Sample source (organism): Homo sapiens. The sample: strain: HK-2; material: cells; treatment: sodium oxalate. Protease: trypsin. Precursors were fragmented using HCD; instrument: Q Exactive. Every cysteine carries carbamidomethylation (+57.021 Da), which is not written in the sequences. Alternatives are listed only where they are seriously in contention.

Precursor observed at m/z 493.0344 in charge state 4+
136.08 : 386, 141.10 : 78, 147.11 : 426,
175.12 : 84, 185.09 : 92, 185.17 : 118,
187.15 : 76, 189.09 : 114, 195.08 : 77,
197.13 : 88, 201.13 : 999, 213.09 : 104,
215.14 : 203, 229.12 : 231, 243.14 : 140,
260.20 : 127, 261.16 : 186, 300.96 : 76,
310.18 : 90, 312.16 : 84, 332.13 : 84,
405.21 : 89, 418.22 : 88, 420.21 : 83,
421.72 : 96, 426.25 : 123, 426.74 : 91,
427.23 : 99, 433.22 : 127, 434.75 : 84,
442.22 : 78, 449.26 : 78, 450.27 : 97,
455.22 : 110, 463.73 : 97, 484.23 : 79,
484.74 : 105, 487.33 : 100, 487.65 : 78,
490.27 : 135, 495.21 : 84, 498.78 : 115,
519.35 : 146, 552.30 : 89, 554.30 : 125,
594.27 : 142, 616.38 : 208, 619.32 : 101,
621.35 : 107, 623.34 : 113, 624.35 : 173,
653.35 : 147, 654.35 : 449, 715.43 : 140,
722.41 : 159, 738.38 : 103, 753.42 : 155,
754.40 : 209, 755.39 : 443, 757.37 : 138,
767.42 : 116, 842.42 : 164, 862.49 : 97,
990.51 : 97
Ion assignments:
147.11: y1 +K
261.16: y2 +N
487.33: y4 +LI
616.38: y5 +E
552.30: b5
426.25: b8(2+) +VLS
490.27: b9(2+) +Q
554.30: b10(2+) +Q
619.32: b11-NH3(2+)
Proposed peptide: KTQHGVLSQQFVELINK 0.99
Modifications: none | Calculated monoisotopic mass: 1968.0793 Da | Precursor mass error: +14.8 ppm | Bond coverage: 8 of 16 | Protein match: Syntaxin-4 (STX4, Q12846) | Protein positions: 124-140 | Organism: Homo sapiens | Observed mass: 1968.108 Da | Residues the ladder does not order: K1-G5, V6-S8, F11-V12